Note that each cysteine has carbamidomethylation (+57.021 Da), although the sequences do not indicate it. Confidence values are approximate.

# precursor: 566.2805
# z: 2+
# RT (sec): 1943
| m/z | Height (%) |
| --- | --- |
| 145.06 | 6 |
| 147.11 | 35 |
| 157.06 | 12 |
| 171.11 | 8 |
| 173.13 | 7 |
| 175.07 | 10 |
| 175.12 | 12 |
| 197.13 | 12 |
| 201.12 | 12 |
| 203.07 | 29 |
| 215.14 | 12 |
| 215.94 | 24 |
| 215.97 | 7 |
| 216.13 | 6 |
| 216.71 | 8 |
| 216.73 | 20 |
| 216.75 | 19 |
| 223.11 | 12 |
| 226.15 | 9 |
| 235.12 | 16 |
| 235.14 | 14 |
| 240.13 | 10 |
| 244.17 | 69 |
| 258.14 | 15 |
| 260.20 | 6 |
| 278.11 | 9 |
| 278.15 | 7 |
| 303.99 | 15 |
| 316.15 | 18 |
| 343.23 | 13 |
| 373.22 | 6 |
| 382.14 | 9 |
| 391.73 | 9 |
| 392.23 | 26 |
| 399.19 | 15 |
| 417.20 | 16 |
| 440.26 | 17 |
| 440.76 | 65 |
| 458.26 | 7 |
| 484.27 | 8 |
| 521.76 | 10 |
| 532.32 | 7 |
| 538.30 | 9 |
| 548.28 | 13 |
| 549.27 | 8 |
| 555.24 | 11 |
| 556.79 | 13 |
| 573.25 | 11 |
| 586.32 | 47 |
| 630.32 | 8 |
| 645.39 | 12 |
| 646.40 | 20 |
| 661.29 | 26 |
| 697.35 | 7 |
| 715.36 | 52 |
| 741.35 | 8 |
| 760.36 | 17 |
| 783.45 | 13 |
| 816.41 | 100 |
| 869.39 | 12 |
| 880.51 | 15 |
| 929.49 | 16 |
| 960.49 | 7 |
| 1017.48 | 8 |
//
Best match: SDITEGADVPK
Reliability: 0.99
PTMs: none
Molecular formula: C47H78N12O20
Theoretical neutral mass: 1130.5455 Da
Explained intensity: 43%
From protein: Integrator complex subunit 12 (INTS12, Q32LL5)
Position in protein: 106-116
Taxon: Bos taurus
Neutral mass: 1130.546 Da
Residues the ladder does not order: S1-D2, G6-A7
Interpreted peaks: y8+ at 816.41; y2+ at 244.17; y7+ at 715.36; y6+ at 586.32; y1+ at 147.11; b2+ at 203.07; b3+ at 316.15; y9+ at 929.49; b4+ at 417.20; b4-H2O+ at 399.19; y3+ at 343.23; int. VP at 197.13; int. IT at 215.14; a2+ at 175.07; y2-H2O+ at 226.15; y7-H2O+ at 697.35; y4+ at 458.26

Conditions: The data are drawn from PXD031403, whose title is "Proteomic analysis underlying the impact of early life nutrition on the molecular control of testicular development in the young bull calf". Material from Bos taurus was analysed. Experimental condition: material: testes parenchyma. The protease here was trypsin. Mass spectrometer Q Exactive, fragmentation HCD.